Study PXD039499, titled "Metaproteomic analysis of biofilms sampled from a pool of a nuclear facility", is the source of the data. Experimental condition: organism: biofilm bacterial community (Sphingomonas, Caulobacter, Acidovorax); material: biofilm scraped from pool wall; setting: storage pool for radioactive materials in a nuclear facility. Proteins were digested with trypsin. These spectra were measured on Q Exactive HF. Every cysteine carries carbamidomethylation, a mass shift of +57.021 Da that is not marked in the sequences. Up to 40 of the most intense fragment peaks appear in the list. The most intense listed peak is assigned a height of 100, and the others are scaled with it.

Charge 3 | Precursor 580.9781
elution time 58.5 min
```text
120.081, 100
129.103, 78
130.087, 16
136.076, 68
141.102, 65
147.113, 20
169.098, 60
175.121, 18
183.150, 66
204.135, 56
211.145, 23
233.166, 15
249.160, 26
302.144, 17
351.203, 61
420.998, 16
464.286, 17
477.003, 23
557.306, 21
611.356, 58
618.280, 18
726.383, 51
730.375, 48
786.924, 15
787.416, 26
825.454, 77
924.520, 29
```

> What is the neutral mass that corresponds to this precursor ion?
1739.912 Da, i.e. (m/z − 1.00728) × 3.

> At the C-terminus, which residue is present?
Lysine, K.

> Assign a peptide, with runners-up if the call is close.
1. APLYEDKVVDFLFGK | 99%

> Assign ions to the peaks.
120.081	immonium F
129.103	y1-H2O
130.087	y1-NH3
136.076	immonium Y
141.102	a2
147.113	y1
169.098	b2
183.150	int. PL-CO
204.135	y2
211.145	int. PL
351.203	y3
464.286	y4
611.356	y5
618.280	int. PLYED
726.383	y6
730.375	y12^2
786.924	y13^2
825.454	y7
924.520	y8

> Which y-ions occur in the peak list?
y1, y2, y3, y4, y5, y6, y7, y8, y12 and y13.

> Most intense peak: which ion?
m/z: 120.081 | Ion: immonium F | Description: the immonium ion of phenylalanine

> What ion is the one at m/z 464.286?
The m/z 464.286 peak is y4, meaning the last 4 residues (LFGK), charge 1+.